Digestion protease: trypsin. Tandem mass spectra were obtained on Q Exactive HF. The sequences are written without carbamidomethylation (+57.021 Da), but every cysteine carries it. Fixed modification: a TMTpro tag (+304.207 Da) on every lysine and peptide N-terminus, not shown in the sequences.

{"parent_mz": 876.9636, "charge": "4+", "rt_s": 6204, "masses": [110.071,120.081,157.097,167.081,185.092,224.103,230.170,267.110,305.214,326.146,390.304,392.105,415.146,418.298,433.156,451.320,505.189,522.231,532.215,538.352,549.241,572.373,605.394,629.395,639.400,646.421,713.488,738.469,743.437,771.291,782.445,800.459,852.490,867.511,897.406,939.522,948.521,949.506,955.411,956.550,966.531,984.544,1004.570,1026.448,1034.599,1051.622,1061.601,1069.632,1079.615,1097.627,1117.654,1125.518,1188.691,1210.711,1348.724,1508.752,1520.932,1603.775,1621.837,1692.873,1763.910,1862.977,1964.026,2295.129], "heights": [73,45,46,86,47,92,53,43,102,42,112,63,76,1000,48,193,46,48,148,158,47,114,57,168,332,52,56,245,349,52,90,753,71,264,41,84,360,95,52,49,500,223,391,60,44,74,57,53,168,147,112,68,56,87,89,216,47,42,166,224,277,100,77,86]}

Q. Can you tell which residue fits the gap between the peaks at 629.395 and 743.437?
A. Measured gap 114.042 versus residue mass 114.043: a match to asparagine (N).

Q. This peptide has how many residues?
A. It has 28 residues.

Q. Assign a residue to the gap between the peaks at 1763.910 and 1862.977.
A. The two peaks differ by 99.067; this matches valine (V), residue mass 99.068.

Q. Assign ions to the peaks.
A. 110.071 (imm H); 157.097 (int. PS-CO); 167.081 (int. PS-H2O); 185.092 (int. PS); 267.110 (int. HE); 305.214 (whole tag); 326.146 (int. PGGN); 390.304 (a1); 392.105 (int. CCA); 418.298 (b1); 433.156 (int. SDET); 451.320 (y1); 505.189 (int. AICC); 538.352 (y2); 572.373 (b3); 629.395 (b4); 639.400 (y3); 738.469 (y4); 743.437 (b5); 782.445 (b6-H2O); 800.459 (b6); 867.511 (y5); 956.550 (a8); 966.531 (b8-H2O); 984.544 (b8); 1004.570 (y6); 1069.632 (a9); 1079.615 (b9-H2O); 1097.627 (b9); 1117.654 (y7); 1188.691 (y8); 1210.711 (b10); 1348.724 (y9); 1508.752 (y10); 1621.837 (y11); 1692.873 (y12); 1763.910 (y13); 1862.977 (y14); 1964.026 (y15); 2295.129 (y18)

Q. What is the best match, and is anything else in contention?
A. LPGGNGPSILSDETVAAICCALHEVTSK, near certain

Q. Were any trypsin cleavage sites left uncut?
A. No missed sites.

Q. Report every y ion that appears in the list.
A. y1, y2, y3, y4, y5, y6, y7, y8, y9, y10, y11, y12, y13, y14, y15 and y18.

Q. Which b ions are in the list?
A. b1, b3, b4, b5, b6, b8, b9 and b10.